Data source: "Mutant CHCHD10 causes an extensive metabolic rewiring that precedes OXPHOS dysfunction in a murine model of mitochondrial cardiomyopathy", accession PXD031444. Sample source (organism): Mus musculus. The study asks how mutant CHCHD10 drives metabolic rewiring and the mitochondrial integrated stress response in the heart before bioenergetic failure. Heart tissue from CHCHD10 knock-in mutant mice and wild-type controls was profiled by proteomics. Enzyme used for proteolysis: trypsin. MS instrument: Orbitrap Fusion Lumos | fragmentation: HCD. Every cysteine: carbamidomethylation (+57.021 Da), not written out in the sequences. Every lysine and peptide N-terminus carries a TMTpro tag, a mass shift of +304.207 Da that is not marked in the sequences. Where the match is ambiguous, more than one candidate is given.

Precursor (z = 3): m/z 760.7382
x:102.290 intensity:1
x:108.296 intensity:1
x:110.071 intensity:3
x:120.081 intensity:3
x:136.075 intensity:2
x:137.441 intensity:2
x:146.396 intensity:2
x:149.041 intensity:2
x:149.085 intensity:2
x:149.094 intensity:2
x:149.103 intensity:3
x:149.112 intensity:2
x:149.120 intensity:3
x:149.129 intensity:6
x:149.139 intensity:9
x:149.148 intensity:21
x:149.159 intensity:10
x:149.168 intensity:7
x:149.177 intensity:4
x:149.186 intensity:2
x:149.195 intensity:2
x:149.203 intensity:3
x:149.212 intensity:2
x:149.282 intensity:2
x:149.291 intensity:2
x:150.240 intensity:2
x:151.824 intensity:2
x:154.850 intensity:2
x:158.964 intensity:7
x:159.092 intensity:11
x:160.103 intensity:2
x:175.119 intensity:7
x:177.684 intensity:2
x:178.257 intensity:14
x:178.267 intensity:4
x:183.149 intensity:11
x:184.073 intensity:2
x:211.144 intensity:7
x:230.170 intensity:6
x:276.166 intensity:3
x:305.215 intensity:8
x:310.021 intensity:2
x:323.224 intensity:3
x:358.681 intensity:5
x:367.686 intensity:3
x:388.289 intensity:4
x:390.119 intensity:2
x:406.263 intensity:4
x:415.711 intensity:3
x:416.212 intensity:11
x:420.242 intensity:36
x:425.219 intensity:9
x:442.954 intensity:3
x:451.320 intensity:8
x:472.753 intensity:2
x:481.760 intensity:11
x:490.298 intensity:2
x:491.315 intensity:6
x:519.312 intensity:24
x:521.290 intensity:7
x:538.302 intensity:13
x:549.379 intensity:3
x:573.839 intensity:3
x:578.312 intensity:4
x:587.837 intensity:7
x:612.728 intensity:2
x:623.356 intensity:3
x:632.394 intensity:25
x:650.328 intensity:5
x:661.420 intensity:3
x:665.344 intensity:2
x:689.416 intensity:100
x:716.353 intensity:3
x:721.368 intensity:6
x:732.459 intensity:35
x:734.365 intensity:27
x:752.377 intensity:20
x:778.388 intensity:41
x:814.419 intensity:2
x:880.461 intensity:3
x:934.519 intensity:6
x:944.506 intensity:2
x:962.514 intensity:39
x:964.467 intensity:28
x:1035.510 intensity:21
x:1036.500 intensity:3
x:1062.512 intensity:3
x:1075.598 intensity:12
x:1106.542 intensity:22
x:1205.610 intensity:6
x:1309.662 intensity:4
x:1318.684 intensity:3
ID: TN[+0.9840]GSSPLLVAAWGACTLTR 0.99
Precursor error: +1.0 ppm
Intensity explained: 37%
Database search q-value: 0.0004
Taxon: Mus musculus
Observed mass: 2279.193 Da
Peak annotations: 159.092 [imm W]; 175.119 [y1]; 276.166 [y2]; 305.215 [intact tag]; 406.263 [b1]; 490.298 [y4]; 521.290 [b2]; 578.312 [b3]; 650.328 [y5]; 665.344 [b4]; 721.368 [y6]; 734.365 [b5-H2O]; 752.377 [b5]; 778.388 [y7]; 880.461 [y17++]; 934.519 [a7]; 944.506 [b7-H2O]; 962.514 [b7]; 964.467 [y8]; 1035.510 [y9]; 1075.598 [b8]; 1106.542 [y10]; 1205.610 [y11]; 1318.684 [y12]